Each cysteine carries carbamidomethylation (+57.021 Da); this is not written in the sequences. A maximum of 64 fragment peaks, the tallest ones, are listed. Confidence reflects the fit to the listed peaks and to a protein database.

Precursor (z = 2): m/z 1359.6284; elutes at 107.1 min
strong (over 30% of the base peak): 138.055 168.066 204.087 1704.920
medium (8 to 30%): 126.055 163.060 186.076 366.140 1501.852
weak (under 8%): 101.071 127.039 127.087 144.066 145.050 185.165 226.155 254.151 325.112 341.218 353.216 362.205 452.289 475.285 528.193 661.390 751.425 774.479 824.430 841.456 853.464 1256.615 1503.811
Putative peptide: VLQCLN(+1216.42)ISVLSQK
Certainty: 90%
Calculated monoisotopic mass: 2717.2563 Da
Precursor error: -5.2 ppm
Matched intensity: 82%
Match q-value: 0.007
Protein match: Kallikrein-5 (KLK5, Q9Y337)
Residues: 203-215
Protein's organism: Homo sapiens
Neutral mass: 2717.242 Da
Residues the ladder does not order: V1-Q3, C4-N6, S8-V9, S11-K13
What each peak is: 101.071 = imm. Q, 138.055 = HexNAc fragment, 144.066 = HexNAc fragment, 168.066 = HexNAc-2H2O, 185.165 = a(2), 186.076 = HexNAc-H2O, 204.087 = HexNAc, 341.218 = b(3), 362.205 = y(3), 366.140 = HexHexNAc, 475.285 = y(4), 528.193 = Hex2HexNAc, 661.390 = y(6), 751.425 = Y0(2+), 774.479 = y(7), 824.430 = b(7)-NH3, 841.456 = b(7), 1501.852 = Y0, 1704.920 = Y1

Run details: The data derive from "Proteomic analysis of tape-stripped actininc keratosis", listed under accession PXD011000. The sample derives from Homo sapiens. Protease used: trypsin. MS instrument: Q Exactive | fragmentation: HCD.